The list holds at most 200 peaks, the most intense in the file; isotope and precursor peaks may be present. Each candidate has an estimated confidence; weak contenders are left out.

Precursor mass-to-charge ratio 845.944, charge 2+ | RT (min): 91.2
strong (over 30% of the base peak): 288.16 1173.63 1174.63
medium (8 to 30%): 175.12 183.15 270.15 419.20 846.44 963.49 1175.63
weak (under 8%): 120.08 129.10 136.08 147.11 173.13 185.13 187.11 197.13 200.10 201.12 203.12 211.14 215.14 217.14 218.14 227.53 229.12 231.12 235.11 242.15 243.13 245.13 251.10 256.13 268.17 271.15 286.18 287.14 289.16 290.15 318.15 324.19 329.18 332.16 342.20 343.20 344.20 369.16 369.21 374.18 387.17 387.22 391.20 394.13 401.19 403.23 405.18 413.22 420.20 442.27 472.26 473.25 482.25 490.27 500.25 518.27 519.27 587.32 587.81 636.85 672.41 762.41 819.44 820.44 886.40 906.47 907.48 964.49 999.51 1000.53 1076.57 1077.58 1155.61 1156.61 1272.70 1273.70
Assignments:
y1 +R 175.12
y2 +D 290.15
y3 +I 403.23
y6 +PYV 762.41
y7 +G 819.44
y8 +S 906.47
y9 +G 963.49
y9++ 482.25
y10 +I 1076.57
y11 +P 1173.63
y11++ 587.32
y12 +V 1272.70
y12++ 636.85
b3 +SSL 288.16
b4 +M 419.20
b5 +V 518.27
y9-H2O++ 473.25
y11-H2O 1155.61
b3-H2O 270.15
b4-H2O 401.19
b5-H2O 500.25
a4 391.20
a5 490.27
SL-CO internal 173.13
PI-CO internal 183.15
VP internal 197.13
SL internal 201.12
MV-CO internal 203.12
PI internal 211.14
LM-CO internal 217.14
ID internal 229.12
MV internal 231.12
LM internal 245.13
PIG internal 268.17
GPY internal 318.15
SLM internal 332.16
LMV internal 344.20
SGPY internal 405.18
immonium Y 136.08
b3-H2O 13C 271.15
b3 13C 289.16
b4 13C 420.20
b5 13C 519.27
y7 13C 820.44
y9 13C 964.49
y10 13C 1077.58
y11-H2O 13C 1156.61
y11 13C 1174.63
y11 13C2 1175.63
y12 13C 1273.70
Call: SSLMVPIGSGPYVIDR, confident, 99%
Mods: none | Elemental formula: C75H123N19O23S | Monoisotopic mass: 1689.8760 Da | Intensity explained: 83% | Bonds covered: 11 of 15 | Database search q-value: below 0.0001 | Protein match: Extracellular solute-binding protein, family 5 (Pden_0931, A1B0J8) | Residues: 216-231 | Organism: Paracoccus denitrificans

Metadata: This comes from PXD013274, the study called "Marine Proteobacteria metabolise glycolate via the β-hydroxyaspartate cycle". The sample was sourced from Paracoccus denitrificans PD1222. Sample details: strain: PD1222; material: cells; time: mid-exponential phase; extract: SDS lysate, tryptic peptides (SP3). Enzyme used for proteolysis: trypsin. The measurements were made on Q Exactive.